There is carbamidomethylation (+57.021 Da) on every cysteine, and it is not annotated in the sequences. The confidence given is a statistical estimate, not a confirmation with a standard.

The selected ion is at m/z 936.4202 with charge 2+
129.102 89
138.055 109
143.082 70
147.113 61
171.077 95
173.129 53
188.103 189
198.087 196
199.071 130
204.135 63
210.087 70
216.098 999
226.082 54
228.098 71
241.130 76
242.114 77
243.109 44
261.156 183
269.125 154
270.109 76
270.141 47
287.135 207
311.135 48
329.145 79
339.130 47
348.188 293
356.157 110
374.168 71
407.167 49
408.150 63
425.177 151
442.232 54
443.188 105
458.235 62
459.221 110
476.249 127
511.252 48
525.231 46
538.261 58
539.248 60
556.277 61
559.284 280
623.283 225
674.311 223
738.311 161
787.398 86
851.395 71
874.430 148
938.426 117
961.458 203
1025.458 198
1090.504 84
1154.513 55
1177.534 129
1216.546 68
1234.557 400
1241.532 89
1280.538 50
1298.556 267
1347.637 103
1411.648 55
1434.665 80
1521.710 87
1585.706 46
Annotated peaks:
216.098  b2
1234.557  y13-CH4SO
348.188  y4
559.284  y6-CH4SO
1298.556  y13
623.283  y6
674.311  y7-CH4SO
287.135  b3
961.458  y10-CH4SO
1025.458  y10
198.087  b2-H2O
188.103  a2
261.156  y3
738.311  y7
269.125  b3-H2O
874.430  y9-CH4SO
199.071  b2-NH3
1177.534  y12-CH4SO
476.249  y5
938.426  y9
356.157  b4-H2O
459.221  y5-NH3
443.188  b5-H2O
1347.637  y14-CH4SO
1241.532  y12
129.102  y1-H2O
1521.710  y16-CH4SO
787.398  y8-CH4SO
1090.504  y11-CH4SO
1434.665  y15-CH4SO
270.109  b3-NH3
374.168  b4
851.395  y8
204.135  y2
458.235  y5-H2O
147.113  y1
556.277  b6-H2O
1411.648  y14
1280.538  y13-H2O
1585.706  y16
Sequences that fit:
#1 NTASSLGSESSLDM(ox)QSGGK (confidence 99%)
PTMs: oxidation on M14
Mass error: +2.3 ppm
Share of listed intensity explained: 80%
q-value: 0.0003
Residues whose order the peaks leave open: N1-T2, S8-E9

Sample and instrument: Derived from Treponema denticola ATCC 35405. The sample: strain: ATCC 35405. Protein digestion was performed with trypsin. MS/MS on Q Exactive, fragmentation by HCD.